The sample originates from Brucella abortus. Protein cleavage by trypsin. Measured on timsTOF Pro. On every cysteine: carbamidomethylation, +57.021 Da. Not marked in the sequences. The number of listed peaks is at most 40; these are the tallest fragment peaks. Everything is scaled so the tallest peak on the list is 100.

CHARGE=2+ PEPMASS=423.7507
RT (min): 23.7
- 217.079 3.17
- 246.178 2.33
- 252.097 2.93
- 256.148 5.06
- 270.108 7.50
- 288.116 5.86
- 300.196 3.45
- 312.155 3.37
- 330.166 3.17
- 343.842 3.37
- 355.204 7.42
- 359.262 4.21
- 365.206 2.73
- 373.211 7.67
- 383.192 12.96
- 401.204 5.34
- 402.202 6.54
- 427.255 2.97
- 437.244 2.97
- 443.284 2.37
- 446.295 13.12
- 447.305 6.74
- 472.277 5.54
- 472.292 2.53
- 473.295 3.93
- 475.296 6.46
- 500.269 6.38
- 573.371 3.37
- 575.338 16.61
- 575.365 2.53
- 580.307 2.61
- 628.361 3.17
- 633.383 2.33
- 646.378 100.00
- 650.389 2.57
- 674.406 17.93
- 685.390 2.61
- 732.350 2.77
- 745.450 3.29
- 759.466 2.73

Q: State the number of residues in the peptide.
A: Residue count: 8.

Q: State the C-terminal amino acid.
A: Lysine, i.e. K.

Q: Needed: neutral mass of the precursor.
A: The m/z less the proton mass (1.00728), all multiplied by 2, is 845.487 Da.

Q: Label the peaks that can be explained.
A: 246.178 [y(2) +VK]; 359.262 [y(3) +L]; 446.295 [y(4) +S]; 575.338 [y(5) +E]; 646.378 [y(6) +A]; 759.466 [y(7) +I]; 401.204 [b(4)]; 628.361 [y(6)-H2O]; 383.192 [b(4)-H2O]; 270.108 [int AES-H2O]; 288.116 [int AES]; 312.155 [int ESL-H2O]; 330.166 [int ESL]

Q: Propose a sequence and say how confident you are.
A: SIAESLVK (99%)

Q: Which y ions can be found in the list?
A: y2, y3, y4, y5, y6 and y7.

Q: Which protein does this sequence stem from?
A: Hypothetical sugar ABC transporter periplasmic sugar-binding protein (BruAb2_0915, Q576Y3), residues 140 to 147.

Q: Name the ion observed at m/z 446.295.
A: What appears at m/z 446.295 is y(4), namely the last 4 residues (SLVK), charge 1+.

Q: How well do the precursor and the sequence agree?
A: The error is +1.2 ppm relative to the theoretical m/z of 423.7502.